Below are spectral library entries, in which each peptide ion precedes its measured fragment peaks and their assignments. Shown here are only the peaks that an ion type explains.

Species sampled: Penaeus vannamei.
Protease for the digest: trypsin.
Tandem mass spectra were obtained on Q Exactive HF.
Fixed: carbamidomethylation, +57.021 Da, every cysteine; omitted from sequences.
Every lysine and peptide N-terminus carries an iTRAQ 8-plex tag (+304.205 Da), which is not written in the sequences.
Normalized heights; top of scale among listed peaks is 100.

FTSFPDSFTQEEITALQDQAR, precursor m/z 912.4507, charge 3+
101.071:12 [Imm-Q],102.055:5 [Imm-E],175.119:29 [y1],197.129:8 [internal-IT-H2O],212.103:6 [internal-TQ-H2O],213.087:19 [internal-PD],215.139:10 [internal-IT],230.113:24 [internal-TQ]
240.097:5 [internal-QE-H2O],241.081:15 [internal-EE-H2O],244.092:5 [internal-QD],246.155:11 [y2],258.108:18 [internal-QE],259.090:15 [internal-EE],282.108:15 [internal-PDS-H2O],300.118:15 [internal-PDS]
357.185:8 [y3-NH3],359.156:13 [internal-TQE],369.139:6 [internal-QEE-H2O],374.214:47 [y3],387.150:11 [internal-QEE],452.276:36 [b1],488.201:7 [internal-TQEE],489.242:30 [y4]
553.325:15 [b2],600.276:9 [y5-NH3],617.300:45 [y5],622.348:14 [b3-H2O],640.358:28 [b3],676.288:7 [internal-PDSFTQ],730.384:61 [y6],759.429:15 [a4]
769.416:33 [b4-H2O],787.427:79 [b4],801.422:58 [y7],902.468:100 [y8],999.506:24 [b6],1015.552:35 [y9],1068.527:17 [b7-H2O],1086.534:23 [b7]
1144.595:27 [y10],1205.608:5 [a8],1215.589:10 [b8-H2O],1233.603:20 [b8],1273.638:20 [y11],1316.651:7 [b9-H2O],1334.651:11 [b9],1401.700:7 [y12]
Chance of being right: 99%

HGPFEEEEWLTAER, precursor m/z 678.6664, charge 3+
102.055:16 [Imm-E],110.071:78 [Imm-H],112.087:8 [Imm-R-NH3],158.093:8 [y1-NH3],159.092:57 [Imm-W],175.119:100 [y1],221.638:14 [b1^2],250.149:23 [b2^2]
298.674:13 [b3^2],304.164:8 [y2],372.209:15 [b4^2],375.200:9 [y3],414.275:18 [a1],436.730:23 [b5^2],442.269:39 [b1],476.246:35 [y4]
499.291:30 [b2],501.248:22 [b6^2],565.772:16 [b7^2],589.331:38 [y5],630.294:9 [b8^2],630.794:9 [b8^2+i],743.411:8 [b4],775.413:27 [y6]
904.448:19 [y7],1033.487:15 [y8],1162.537:10 [y9],1291.586:9 [y10]
Chance of being right: 99%